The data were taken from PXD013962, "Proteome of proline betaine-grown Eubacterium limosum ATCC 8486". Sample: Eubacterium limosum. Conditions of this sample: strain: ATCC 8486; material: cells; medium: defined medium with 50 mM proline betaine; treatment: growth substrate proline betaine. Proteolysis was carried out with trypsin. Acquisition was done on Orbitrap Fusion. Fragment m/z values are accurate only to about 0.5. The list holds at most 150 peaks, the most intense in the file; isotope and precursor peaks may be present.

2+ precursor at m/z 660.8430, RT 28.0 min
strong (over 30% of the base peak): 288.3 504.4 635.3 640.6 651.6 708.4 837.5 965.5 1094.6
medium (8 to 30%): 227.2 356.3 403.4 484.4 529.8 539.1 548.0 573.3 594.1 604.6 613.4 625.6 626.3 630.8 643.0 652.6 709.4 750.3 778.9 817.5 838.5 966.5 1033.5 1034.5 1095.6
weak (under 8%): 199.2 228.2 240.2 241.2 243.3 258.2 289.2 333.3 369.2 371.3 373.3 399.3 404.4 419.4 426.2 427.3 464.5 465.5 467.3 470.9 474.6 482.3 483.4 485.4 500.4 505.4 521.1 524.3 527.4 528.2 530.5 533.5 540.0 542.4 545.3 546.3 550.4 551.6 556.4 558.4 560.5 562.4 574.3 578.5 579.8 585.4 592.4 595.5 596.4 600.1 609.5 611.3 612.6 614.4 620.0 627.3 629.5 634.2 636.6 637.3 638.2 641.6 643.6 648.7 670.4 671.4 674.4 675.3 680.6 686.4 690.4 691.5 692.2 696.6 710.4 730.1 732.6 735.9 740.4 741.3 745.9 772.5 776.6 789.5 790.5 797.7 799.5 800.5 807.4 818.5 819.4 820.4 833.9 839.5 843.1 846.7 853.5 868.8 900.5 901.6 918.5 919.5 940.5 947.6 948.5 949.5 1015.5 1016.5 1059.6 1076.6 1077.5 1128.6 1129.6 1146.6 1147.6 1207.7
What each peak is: 288.3 [y2]; 403.4 [y3]; 504.4 [y4]; 708.4 [y6]; 837.5 [y7]; 965.5 [y8]; 1094.6 [y9]; 548.0 [y9^2+]; 604.6 [y10^2+]; 227.2 [b2]; 356.3 [b3]; 484.4 [b4]; 613.4 [b5]; 670.4 [b6]; 817.5 [b7]; 918.5 [b8]; 1033.5 [b9]; 1146.6 [b10]; 948.5 [y8-17]; 1076.6 [y9-18]; 467.3 [b4-17]; 799.5 [b7-18]; 900.5 [b8-18]; 1015.5 [b9-18]; 199.2 [a2]; 585.4 [a5]; 789.5 [a7]; 404.4 [y3 iso1]; 485.4 [b4 iso1]; 505.4 [y4 iso1]; 614.4 [b5 iso1]; 709.4 [y6 iso1]; 818.5 [b7 iso1]; 838.5 [y7 iso1]; 919.5 [b8 iso1]; 949.5 [y8-17 iso1]; 966.5 [y8 iso1]; 1034.5 [b9 iso1]; 1095.6 [y9 iso1]; 1147.6 [b10 iso1]
Candidates, best first: {"LLEQEGFTDLR": 0.99}
Chemical formula: C58H93N15O20
Monoisotopic mass: 1319.6721 Da
Precursor error: -0.5 ppm
Share of listed intensity explained: 48%
Cleavages seen: 10 of 10
Measured neutral mass: 1319.671 Da